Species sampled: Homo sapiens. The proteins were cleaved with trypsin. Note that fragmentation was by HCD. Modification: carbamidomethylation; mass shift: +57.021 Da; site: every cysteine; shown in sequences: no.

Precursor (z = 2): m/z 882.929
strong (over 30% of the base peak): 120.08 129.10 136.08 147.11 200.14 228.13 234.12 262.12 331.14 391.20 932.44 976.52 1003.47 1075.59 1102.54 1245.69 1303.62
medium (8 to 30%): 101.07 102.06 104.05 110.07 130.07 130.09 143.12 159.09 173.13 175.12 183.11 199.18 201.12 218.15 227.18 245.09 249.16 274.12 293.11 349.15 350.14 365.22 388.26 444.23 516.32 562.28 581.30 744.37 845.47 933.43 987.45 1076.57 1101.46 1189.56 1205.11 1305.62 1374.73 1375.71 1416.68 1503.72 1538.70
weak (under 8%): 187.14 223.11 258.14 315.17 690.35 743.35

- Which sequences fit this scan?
  NFSINSVASTYSEFAK - 0.99

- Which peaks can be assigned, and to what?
  102.06  Imm-E
120.08  Imm-F
129.10  y1-H2O
130.09  y1-NH3
136.08  Imm-Y
147.11  y1
200.14  y2-H2O
201.12  y2-NH3
218.15  y2
228.13  IN internal
234.12  a2
245.09  b2-NH3
258.14  SVA internal
262.12  b2
315.17  SIN internal
331.14  b3-H2O
349.15  b3
365.22  y3
444.23  b4-H2O
581.30  y5
744.37  y6
932.44  y8
1003.47  y9
1102.54  y10
1189.56  y11
1303.62  y12
1416.68  y13
1503.72  y14

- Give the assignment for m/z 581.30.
  m/z 581.30 is labelled y5, which refers to the last 5 residues (SEFAK), charge 1+.

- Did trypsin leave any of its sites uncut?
  There are none.

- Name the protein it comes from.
  Protein regulator of cytokinesis 1 (PRC1, O43663), residues 569 to 584.